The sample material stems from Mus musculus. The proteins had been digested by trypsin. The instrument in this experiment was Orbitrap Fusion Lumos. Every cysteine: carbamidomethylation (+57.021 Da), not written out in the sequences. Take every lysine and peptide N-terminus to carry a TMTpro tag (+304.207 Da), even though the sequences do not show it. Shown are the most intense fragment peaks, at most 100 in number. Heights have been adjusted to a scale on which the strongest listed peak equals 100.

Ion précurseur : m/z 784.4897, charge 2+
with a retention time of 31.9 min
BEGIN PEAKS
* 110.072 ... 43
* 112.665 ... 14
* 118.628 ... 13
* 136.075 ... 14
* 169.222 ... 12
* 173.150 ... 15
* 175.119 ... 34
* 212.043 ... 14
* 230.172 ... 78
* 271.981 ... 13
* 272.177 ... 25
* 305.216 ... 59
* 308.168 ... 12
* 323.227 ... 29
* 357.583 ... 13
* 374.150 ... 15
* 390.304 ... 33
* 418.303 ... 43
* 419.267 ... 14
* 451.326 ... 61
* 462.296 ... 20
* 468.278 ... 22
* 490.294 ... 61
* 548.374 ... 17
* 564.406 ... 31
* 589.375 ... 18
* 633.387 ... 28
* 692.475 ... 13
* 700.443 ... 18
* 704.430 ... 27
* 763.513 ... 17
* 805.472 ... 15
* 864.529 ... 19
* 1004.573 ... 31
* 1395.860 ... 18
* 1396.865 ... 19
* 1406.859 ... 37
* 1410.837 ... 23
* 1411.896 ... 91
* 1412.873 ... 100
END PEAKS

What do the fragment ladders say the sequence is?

Precursor: m/z 784.4897; charge: 2+; neutral mass: 1566.965 Da.

y series, C-terminal end first, starting from the mass of water plus a proton (19.018):
y1 451.326: +432.308 = K(+304.21)
y2 564.406: +113.080 = L/I
y3 692.475: +128.069 = Q
y4 763.513: +71.038 = A
Subtracting the last y ion from MH+: 804.46 = an unassigned stretch

b ladder, read from the N-terminal end, beginning with a proton (1.007):
b1 418.303: +417.296 = L/I with the terminal +304.21
b3 633.387: +215.084 = tentatively N + T, or Q + S, order unknown
b4 704.430: +71.043 = A
b5 805.472: +101.042 = T
b7 1004.573: +199.101 = tentatively A + Q, order unknown
From the final b ion to the whole peptide (MH+ minus water): 545.39 = tentatively K(+304.21) + L/I, order unknown

That gives L(215.084 Da)ATAQLK; these steps do not settle the rest. L = Leu or Ile.

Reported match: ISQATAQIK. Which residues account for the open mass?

215.084 = SQ (calculated 215.091)
Peptide mass: 1566.959 Da (calculated).

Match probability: 0.99
Annotated peaks: 305.22 [cleaved tag] | 390.30 [a1] | 418.30 [b1] | 451.33 [y1] | 564.41 [y2] | 633.39 [b3] | 692.48 [y3] | 704.43 [b4] | 763.51 [y4] | 805.47 [b5] | 1004.57 [b7]